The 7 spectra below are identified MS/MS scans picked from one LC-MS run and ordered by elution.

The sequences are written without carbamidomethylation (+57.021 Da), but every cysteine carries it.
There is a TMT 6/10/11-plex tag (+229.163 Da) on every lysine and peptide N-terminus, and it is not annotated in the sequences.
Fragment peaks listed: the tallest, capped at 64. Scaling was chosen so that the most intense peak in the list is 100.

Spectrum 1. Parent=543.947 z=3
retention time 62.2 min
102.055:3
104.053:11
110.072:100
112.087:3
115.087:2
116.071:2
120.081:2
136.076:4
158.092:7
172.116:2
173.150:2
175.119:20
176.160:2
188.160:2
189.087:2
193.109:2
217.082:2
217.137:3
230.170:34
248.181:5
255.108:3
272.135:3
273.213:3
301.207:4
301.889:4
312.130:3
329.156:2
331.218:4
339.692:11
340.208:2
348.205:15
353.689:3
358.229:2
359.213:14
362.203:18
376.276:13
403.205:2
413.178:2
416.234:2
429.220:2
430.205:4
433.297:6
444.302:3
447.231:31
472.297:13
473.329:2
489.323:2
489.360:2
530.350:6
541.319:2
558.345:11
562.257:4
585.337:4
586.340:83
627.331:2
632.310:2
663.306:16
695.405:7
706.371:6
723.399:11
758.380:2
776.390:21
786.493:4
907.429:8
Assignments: 102.06 -> imm(E) | 104.05 -> imm(M) | 110.07 -> imm(H) | 112.09 -> imm(R-NH3) | 158.09 -> y1-NH3 | 175.12 -> y1 | 189.09 -> TD-CO internal | 217.08 -> TD internal | 230.17 -> cleaved tag | 272.14 -> y2-NH3 | 329.16 -> y3-NH3 | 331.22 -> a1 | 353.69 -> b4-NH3++ | 359.21 -> b1 | 362.20 -> b4++ | 429.22 -> y4-H2O | 430.21 -> y4-NH3 | 444.30 -> a2 | 447.23 -> y4 | 472.30 -> b2 | 558.35 -> a3 | 562.26 -> y5 | 586.34 -> b3 | 663.31 -> y6 | 695.41 -> a4 | 706.37 -> b4-NH3 | 723.40 -> b4 | 758.38 -> y7-H2O | 776.39 -> y7 | 907.43 -> y8
Call: ELNHMLTDTGNR
Confidence: 99%
Theoretical neutral mass: 1628.8143 Da
Share of listed intensity explained: 78%
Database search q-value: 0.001
Organism: Mus musculus
Precursor neutral mass: 1628.819 Da

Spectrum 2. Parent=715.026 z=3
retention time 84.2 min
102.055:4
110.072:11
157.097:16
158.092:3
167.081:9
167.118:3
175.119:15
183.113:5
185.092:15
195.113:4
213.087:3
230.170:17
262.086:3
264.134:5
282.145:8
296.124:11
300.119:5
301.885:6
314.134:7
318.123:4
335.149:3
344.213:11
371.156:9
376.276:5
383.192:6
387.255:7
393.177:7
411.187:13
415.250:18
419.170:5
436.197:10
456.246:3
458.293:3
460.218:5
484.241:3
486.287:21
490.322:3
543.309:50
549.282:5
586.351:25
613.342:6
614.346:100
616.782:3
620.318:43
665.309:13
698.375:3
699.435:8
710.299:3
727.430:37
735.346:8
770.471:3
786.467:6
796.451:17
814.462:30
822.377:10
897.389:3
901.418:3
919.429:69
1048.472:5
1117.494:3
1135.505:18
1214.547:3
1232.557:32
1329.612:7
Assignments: 102.06 -> imm(E) | 157.10 -> SP-CO internal | 158.09 -> y1-NH3 | 167.08 -> SP-H2O internal | 167.12 -> PP-CO internal | 175.12 -> y1 | 185.09 -> SP internal | 195.11 -> PP internal | 230.17 -> cleaved tag | 262.09 -> TC internal | 264.13 -> SPP-H2O internal | 282.15 -> SPP internal | 296.12 -> PSE-H2O internal | 300.12 -> PSD internal | 314.13 -> PSE internal | 318.12 -> y2-NH3 | 335.15 -> y2 | 344.21 -> b1 | 371.16 -> PSDA internal | 387.26 -> a2 | 411.19 -> PPSE internal | 415.25 -> b2 | 419.17 -> y3-NH3 | 436.20 -> y3 | 458.29 -> a3 | 460.22 -> y8++ | 484.24 -> PSDAI internal | 486.29 -> b3 | 543.31 -> b4 | 549.28 -> y4 | 586.35 -> a5 | 614.35 -> b5 | 616.78 -> y11++ | 620.32 -> y5 | 665.31 -> y12++ | 699.44 -> a6 | 727.43 -> b6 | 735.35 -> y6 | 786.47 -> a7 | 796.45 -> b7-H2O | 814.46 -> b7 | 822.38 -> y7 | 901.42 -> y8-H2O | 919.43 -> y8 | 1048.47 -> y9 | 1117.49 -> y10-H2O | 1135.51 -> y10 | 1214.55 -> y11-H2O | 1232.56 -> y11 | 1329.61 -> y12
Call: NAAGAISPPSEPSDAITCR
Confidence: 99%
Theoretical neutral mass: 2142.0578 Da
Share of listed intensity explained: 91%
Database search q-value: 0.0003
Organism: Mus musculus
Precursor neutral mass: 2142.056 Da

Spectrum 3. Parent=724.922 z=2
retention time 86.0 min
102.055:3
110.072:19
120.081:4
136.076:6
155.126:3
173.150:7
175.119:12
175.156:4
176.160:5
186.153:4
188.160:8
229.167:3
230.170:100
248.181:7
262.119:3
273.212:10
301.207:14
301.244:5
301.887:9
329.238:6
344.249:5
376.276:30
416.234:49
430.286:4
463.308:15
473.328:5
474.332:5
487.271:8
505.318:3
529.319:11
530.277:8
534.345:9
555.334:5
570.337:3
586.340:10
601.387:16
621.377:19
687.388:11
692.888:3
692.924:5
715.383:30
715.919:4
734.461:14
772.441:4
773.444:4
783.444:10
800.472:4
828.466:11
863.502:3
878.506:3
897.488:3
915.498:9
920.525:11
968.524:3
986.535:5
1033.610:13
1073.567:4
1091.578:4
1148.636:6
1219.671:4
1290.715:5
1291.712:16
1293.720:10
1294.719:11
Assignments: 102.06 -> imm(E) | 230.17 -> cleaved tag | 273.21 -> a1 | 301.21 -> b1 | 376.28 -> y1 | 416.23 -> b2 | 463.31 -> y2 | 529.32 -> b3 | 534.35 -> y3 | 586.34 -> b4 | 621.38 -> y4 | 687.39 -> a5 | 715.38 -> b5 | 715.92 -> parent-H2O++ | 734.46 -> y5 | 800.47 -> a6 | 828.47 -> b6 | 863.50 -> y6 | 897.49 -> b7-H2O | 915.50 -> b7 | 920.53 -> y7 | 968.52 -> b8-H2O | 986.54 -> b8 | 1033.61 -> y8 | 1073.57 -> b9 | 1148.64 -> y9
Call: ADLGEISASK
Confidence: 99%
Theoretical neutral mass: 1447.8288 Da
Share of listed intensity explained: 62%
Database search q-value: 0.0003
Organism: Mus musculus
Precursor neutral mass: 1447.829 Da

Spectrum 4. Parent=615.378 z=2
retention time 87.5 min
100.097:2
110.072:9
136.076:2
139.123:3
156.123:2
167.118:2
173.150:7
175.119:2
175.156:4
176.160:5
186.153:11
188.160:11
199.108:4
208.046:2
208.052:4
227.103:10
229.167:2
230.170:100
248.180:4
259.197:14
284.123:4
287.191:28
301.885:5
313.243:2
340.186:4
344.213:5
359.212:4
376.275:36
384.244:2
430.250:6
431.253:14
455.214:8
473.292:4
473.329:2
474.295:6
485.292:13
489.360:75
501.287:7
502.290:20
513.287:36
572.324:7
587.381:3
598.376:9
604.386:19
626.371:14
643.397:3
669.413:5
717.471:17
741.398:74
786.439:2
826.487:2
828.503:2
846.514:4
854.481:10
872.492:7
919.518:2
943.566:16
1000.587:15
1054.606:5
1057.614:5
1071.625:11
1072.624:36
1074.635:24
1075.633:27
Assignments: 199.11 -> PE-CO internal | 227.10 -> PE internal | 230.17 -> cleaved tag | 259.20 -> a1 | 287.19 -> b1 | 340.19 -> PEL internal | 376.28 -> y1 | 384.24 -> b2 | 455.21 -> PELD internal | 485.29 -> a3 | 489.36 -> y2 | 513.29 -> b3 | 598.38 -> a4 | 604.39 -> y3 | 626.37 -> b4 | 717.47 -> y4 | 741.40 -> b5 | 826.49 -> a6 | 828.50 -> y5-H2O | 846.51 -> y5 | 854.48 -> b6 | 943.57 -> y6
Call: GPELDLK
Confidence: 99%
Theoretical neutral mass: 1228.7433 Da
Share of listed intensity explained: 62%
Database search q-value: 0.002
Organism: Mus musculus
Precursor neutral mass: 1228.741 Da

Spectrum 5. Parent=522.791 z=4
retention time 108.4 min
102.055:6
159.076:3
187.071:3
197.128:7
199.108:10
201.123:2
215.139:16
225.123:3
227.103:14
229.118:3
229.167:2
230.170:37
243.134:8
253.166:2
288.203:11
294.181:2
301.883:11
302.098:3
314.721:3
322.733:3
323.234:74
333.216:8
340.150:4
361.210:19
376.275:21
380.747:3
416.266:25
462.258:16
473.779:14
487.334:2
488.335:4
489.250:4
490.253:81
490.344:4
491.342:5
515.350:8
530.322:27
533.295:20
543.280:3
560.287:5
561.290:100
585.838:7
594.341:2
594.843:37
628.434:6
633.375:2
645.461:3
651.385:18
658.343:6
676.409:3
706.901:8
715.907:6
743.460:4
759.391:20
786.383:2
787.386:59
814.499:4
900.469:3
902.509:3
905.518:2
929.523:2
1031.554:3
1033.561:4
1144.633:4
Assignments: 102.06 -> imm(E) | 159.08 -> DA-CO internal | 187.07 -> DA internal | 199.11 -> PE-CO internal | 201.12 -> LD-CO internal | 215.14 -> EI-CO internal | 225.12 -> EI-H2O internal | 227.10 -> PE internal | 229.12 -> LD internal | 230.17 -> cleaved tag | 243.13 -> EI internal | 302.10 -> DAD internal | 314.72 -> y3-NH3++ | 323.23 -> y3++ | 333.22 -> a1 | 361.21 -> b1 | 376.28 -> y1 | 380.75 -> y4++ | 416.27 -> y5++ | 462.26 -> a2 | 473.78 -> y6++ | 490.25 -> b2 | 515.35 -> y2-NH3 | 530.32 -> y7++ | 533.30 -> a3 | 543.28 -> b3-H2O | 561.29 -> b3 | 585.84 -> y8-H2O++ | 594.84 -> y8++ | 628.43 -> y3-NH3 | 645.46 -> y3 | 651.39 -> y9++ | 658.34 -> b4 | 706.90 -> y10-H2O++ | 715.91 -> y10++ | 743.46 -> y4-NH3 | 759.39 -> a5 | 787.39 -> b5 | 814.50 -> y5-NH3 | 900.47 -> b6 | 929.52 -> y6-NH3
Call: MEAPEIELDADLRK
Confidence: 99%
Theoretical neutral mass: 2087.1338 Da
Share of listed intensity explained: 89%
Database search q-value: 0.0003
Organism: Mus musculus
Precursor neutral mass: 2087.135 Da

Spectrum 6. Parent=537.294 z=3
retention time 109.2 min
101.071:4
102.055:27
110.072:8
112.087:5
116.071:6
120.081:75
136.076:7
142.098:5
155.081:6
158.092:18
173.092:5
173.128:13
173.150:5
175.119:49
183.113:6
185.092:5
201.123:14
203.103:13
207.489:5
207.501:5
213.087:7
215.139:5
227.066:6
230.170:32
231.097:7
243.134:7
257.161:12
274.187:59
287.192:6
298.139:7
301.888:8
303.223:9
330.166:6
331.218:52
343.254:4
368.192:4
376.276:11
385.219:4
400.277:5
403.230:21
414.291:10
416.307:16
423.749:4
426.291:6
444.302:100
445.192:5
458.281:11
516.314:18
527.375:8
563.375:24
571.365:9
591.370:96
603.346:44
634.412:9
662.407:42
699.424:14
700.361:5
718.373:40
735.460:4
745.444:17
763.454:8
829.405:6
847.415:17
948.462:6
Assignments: 102.06 -> imm(E) | 112.09 -> imm(R-NH3) | 120.08 -> imm(F) | 155.08 -> AT-H2O internal | 158.09 -> y1-NH3 | 173.09 -> AT internal | 173.13 -> SL-CO internal | 175.12 -> y1 | 183.11 -> SL-H2O internal | 201.12 -> SL internal | 203.10 -> TE-CO internal | 213.09 -> TE-H2O internal | 215.14 -> LE-CO internal | 230.17 -> cleaved tag | 231.10 -> TE internal | 243.13 -> LE internal | 257.16 -> y2-NH3 | 274.19 -> y2 | 303.22 -> a1 | 330.17 -> SLE internal | 331.22 -> b1 | 385.22 -> y3-H2O | 403.23 -> y3 | 416.31 -> a2 | 426.29 -> b2-H2O | 444.30 -> b2 | 445.19 -> EDSL internal | 516.31 -> y4 | 563.38 -> a3 | 591.37 -> b3 | 603.35 -> y5 | 634.41 -> a4 | 662.41 -> b4 | 700.36 -> y6-H2O | 718.37 -> y6 | 735.46 -> a5 | 745.44 -> b5-H2O | 763.45 -> b5 | 829.41 -> y7-H2O | 847.42 -> y7 | 948.46 -> y8
Call: TLFATEDSLEVR
Confidence: 99%
Theoretical neutral mass: 1608.8562 Da
Share of listed intensity explained: 85%
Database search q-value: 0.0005
Organism: Mus musculus
Precursor neutral mass: 1608.860 Da

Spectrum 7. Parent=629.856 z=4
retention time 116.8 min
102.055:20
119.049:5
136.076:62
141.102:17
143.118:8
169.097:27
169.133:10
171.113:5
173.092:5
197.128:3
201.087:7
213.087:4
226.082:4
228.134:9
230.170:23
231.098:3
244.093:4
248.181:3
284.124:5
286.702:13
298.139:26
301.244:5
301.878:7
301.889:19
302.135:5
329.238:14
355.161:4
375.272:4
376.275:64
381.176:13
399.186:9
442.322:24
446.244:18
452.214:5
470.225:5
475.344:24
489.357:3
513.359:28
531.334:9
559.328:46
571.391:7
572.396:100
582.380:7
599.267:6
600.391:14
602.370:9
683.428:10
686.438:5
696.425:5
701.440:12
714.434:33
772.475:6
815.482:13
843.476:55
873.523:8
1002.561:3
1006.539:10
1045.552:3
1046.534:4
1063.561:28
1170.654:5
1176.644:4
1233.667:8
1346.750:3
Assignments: 102.06 -> imm(E) | 136.08 -> imm(Y) | 141.10 -> PA-CO internal | 143.12 -> GI-CO internal | 169.10 -> PA internal | 169.13 -> PV-CO internal | 171.11 -> GI internal | 173.09 -> TA internal | 197.13 -> PV internal | 201.09 -> AE internal | 213.09 -> ET-H2O internal | 226.08 -> NE-H2O internal | 228.13 -> GIG internal | 230.17 -> cleaved tag | 231.10 -> ET internal | 244.09 -> NE internal | 284.12 -> AET-H2O internal | 286.70 -> y3++ | 298.14 -> PAE internal | 301.24 -> a1 | 302.14 -> AET internal | 329.24 -> b1 | 376.28 -> y1 | 399.19 -> PAET internal | 442.32 -> b2 | 470.23 -> PAETA internal | 475.34 -> y2 | 513.36 -> b3 | 572.40 -> y3 | 582.38 -> b4-H2O | 599.27 -> PAETAE internal | 600.39 -> b4 | 683.43 -> y4-H2O | 686.44 -> a5 | 696.43 -> b5-H2O | 701.44 -> y4 | 714.43 -> b5 | 772.48 -> y5 | 815.48 -> a6 | 843.48 -> b6 | 873.52 -> y6 | 1002.56 -> y7 | 1006.54 -> b7 | 1045.55 -> b8-H2O | 1046.53 -> b8-NH3 | 1063.56 -> b8 | 1170.65 -> y9 | 1176.64 -> b9 | 1233.67 -> b10 | 1346.75 -> b11
Call: VLASNEYGIGLPAETAEPVK
Confidence: 99%
Theoretical neutral mass: 2515.3940 Da
Share of listed intensity explained: 84%
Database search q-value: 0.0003
Organism: Mus musculus
Precursor neutral mass: 2515.395 Da

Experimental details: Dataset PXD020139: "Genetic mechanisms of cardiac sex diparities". The sample was sourced from Mus musculus. The study examines sex differences in mouse heart proteomes across the genetically diverse Collaborative Cross founder strains, in four core genotypes mice separating hormonal from chromosomal effects, and in embryonic day 9.5 hearts. Adult hearts were quantified with TMT 10-plex sets mixing sexes and strains or genotypes; embryonic hearts were analysed label-free. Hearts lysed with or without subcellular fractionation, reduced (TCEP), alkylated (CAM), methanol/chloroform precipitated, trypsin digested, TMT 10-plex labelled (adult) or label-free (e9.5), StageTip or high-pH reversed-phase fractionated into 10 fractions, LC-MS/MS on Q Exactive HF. Experimental condition: material: heart; mixed conditions: sexes and strains or genotypes in one TMT set; fraction: 3. Proteolytic enzyme: trypsin. The instrument was Q Exactive HF, and the fragmentation method was HCD.